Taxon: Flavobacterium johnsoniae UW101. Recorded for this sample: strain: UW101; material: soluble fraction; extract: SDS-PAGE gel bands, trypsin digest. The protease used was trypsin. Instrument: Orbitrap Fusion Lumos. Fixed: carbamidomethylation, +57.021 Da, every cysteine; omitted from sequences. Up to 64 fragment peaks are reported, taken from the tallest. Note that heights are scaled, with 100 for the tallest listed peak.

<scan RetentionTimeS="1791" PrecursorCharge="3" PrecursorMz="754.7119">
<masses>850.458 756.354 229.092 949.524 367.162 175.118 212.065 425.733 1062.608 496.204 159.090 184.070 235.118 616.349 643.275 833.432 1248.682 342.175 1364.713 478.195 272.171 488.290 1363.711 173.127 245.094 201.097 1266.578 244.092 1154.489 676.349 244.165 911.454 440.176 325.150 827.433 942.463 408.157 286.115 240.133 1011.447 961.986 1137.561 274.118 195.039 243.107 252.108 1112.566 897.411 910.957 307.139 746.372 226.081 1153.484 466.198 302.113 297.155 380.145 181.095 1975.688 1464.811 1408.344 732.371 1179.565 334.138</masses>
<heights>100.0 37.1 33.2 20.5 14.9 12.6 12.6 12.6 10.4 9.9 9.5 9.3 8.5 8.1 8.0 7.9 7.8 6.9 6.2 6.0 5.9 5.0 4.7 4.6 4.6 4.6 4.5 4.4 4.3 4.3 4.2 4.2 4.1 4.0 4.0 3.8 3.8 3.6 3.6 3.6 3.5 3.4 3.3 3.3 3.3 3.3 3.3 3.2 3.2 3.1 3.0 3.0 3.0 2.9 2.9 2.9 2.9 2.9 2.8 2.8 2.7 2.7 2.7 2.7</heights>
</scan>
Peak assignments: y1 +R 175.12 | y4 +ANK 488.29 | y5 +Q 616.35 | y7 +PH 850.46 | y7++ 425.73 | y8 +V 949.52 | y9 +L 1062.61 | y10 +W 1248.68 | y11 +D 1363.71 | b2 +NN 229.09 | b3 +L 342.18 | y7-NH3 833.43 | b2-NH3 212.07 | b3-NH3 325.15 | a2 201.10 | internal-PH 235.12 | internal-NQ 243.11 | internal-QD 244.09 | internal-DW-CO 274.12 | internal-DW 302.11 | internal-PHQANK 676.35 | imm W 159.09 | y11 13C 1364.71
Putative peptide: NNLTNQDVDWLVPHQANKR
Conf.: confident, 99%
Alternative assignments: none in contention
Mods: none | Calculated mass: 2261.1301 Da | Precursor mass error: -7.2 ppm | Share of listed intensity explained: 59% | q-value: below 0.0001 | Species: Flavobacterium johnsoniae | Precursor neutral mass: 2261.114 Da | Residues the ladder does not order: T4-V8, P13-H14, A16-K18